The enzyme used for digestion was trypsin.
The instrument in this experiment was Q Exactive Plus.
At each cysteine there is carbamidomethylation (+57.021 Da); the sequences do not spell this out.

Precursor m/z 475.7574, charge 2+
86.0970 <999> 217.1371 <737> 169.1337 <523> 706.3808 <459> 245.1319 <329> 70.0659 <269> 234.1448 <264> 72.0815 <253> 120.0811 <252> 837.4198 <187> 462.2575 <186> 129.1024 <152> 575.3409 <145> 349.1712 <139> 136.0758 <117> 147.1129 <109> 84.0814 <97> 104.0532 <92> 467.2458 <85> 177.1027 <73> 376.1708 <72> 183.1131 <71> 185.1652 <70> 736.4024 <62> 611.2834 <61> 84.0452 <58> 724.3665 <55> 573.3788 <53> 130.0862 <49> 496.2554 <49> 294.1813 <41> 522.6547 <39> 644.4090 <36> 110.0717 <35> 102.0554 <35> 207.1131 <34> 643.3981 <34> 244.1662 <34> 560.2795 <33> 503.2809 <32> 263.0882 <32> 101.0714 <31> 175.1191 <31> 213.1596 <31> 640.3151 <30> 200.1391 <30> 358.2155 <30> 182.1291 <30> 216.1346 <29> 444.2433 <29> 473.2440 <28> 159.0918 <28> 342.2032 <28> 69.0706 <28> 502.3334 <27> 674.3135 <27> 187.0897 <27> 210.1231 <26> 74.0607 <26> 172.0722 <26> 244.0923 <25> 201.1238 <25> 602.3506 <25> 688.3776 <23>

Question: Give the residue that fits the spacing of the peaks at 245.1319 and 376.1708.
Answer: The gap comes to 131.0389. The residue that fits is methionine (M), residue mass 131.0405.

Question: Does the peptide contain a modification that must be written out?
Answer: Modifications to report: none.

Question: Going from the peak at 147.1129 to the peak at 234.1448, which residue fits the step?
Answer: They sit 87.0319 apart, and that matches serine (S) (residue mass 87.0320).

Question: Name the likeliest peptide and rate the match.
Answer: IMMILDSK, 99%

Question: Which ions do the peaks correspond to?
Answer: 147.1129 is y(1); 234.1448 is y(2); 349.1712 is y(3); 462.2575 is y(4); 575.3409 is y(5); 706.3808 is y(6); 837.4198 is y(7); 245.1319 is b(2); 376.1708 is b(3); 129.1024 is y(1)-H2O; 130.0862 is y(1)-NH3; 216.1346 is y(2)-H2O; 444.2433 is y(4)-H2O; 688.3776 is y(6)-H2O; 217.1371 is a(2); 467.2458 is p-NH3^2; 263.0882 is int(MM); 342.2032 is int(ILD); 358.2155 is int(MIL); 473.2440 is int(MILD); 84.0814 is imm K-NH3; 86.0970 is imm L/I; 104.0532 is imm M

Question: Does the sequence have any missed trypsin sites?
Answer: Missed sites: 0.

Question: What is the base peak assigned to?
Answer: The annotation at m/z 86.0970 is imm L/I, which stands for the immonium ion of leucine or isoleucine.

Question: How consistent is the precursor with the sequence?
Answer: +2.7 ppm, based on a calculated m/z of 475.7561.

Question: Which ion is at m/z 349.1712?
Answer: The signal at m/z 349.1712 is annotated y(3): the last 3 residues (DSK), charge 1+.